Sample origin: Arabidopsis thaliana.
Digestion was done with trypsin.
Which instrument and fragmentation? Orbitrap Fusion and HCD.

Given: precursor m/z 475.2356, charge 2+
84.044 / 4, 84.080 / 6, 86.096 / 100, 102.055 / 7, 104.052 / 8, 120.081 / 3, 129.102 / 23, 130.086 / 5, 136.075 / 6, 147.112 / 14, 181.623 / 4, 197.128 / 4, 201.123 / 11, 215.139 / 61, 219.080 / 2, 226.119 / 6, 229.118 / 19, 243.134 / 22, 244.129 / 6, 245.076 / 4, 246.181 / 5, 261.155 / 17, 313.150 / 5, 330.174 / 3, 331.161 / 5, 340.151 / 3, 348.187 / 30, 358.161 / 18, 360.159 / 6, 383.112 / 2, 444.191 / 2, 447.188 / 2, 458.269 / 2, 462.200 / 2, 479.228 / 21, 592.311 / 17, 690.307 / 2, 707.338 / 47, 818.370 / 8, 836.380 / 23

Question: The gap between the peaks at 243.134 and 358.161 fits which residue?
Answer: They sit 115.027 apart, and that matches aspartate (D) (residue mass 115.027).

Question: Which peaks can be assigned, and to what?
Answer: y1+ 147.112, y2+ 261.155, y3+ 348.187, y4+ 479.228, y5+ 592.311, y6+ 707.338, y7+ 836.380, b2+ 243.134, b3+ 358.161, y1-H2O+ 129.102, y1-NH3+ 130.086, y2-NH3+ 244.129, y3-H2O+ 330.174, y3-NH3+ 331.161, y4-NH3+ 462.200, y6-NH3+ 690.307, y7-H2O+ 818.370, b3-H2O+ 340.151, a2+ 215.139, int DL-CO 201.123, int MS 219.080, int DL 229.118, int ED 245.076, int DLM 360.159, int DLMS 447.188, immonium E-H2O 84.044, immonium K-NH3 84.080, immonium L/I 86.096, immonium E 102.055, immonium M 104.052

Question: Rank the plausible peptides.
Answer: {"LEDLMSNK": 0.99}

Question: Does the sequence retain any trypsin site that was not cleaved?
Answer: There are none.

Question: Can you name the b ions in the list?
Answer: b2 and b3.

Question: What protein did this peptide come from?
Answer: SLH domain-containing protein (AN1_LOCUS23128, A0A654G3J9), residues 735 to 742; number of other genes with the same peptide: 5.

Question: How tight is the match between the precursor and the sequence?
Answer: Compared with the calculated m/z (475.2366), the error amounts to -2.1 ppm.